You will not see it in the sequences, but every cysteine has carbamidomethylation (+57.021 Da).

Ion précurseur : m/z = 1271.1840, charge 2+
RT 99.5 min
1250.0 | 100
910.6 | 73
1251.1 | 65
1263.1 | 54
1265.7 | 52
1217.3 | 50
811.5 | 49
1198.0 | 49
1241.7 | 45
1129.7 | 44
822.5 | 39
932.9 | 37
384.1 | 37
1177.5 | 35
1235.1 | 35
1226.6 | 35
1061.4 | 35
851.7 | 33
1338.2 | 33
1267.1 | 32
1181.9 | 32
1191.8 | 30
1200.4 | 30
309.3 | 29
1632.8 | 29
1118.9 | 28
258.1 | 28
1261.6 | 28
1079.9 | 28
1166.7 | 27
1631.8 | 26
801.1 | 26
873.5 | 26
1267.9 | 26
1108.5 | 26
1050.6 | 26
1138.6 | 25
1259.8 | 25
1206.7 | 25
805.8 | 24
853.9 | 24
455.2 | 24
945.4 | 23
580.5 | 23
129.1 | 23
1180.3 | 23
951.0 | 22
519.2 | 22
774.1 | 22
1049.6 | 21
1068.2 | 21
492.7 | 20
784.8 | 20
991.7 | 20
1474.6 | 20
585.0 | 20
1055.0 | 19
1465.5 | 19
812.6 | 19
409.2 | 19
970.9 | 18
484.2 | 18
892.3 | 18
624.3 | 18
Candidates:
* (+43.01)-AVIGALKDVPAVNAEIDGQDLVYK	0.25
Observed mass: 2540.353 Da
Fragment matches: 129.1 [y1-18] | 309.3 [b3-18] | 384.1 [b4] | 409.2 [y3] | 455.2 [b5] | 811.5 [b8] | 812.6 [b8+i] | 822.5 [y7] | 910.6 [b9] | 1050.6 [y9] | 1079.9 [y20^2] | 1177.5 [b12] | 1263.1 [precursor-17^2] | 1631.8 [y15] | 1632.8 [y15+i]

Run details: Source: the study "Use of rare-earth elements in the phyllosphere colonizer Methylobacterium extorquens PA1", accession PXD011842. Taxonomy: Methylorubrum extorquens PA1. Sample details: strain: PA1; material: bacterial cells; setting: in planta (Arabidopsis thaliana phyllosphere). Protein digestion was performed with trypsin. The instrument in this experiment was Orbitrap Fusion; ions were fragmented by HCD. MS2 resolution: low (0.5 m/z tolerance).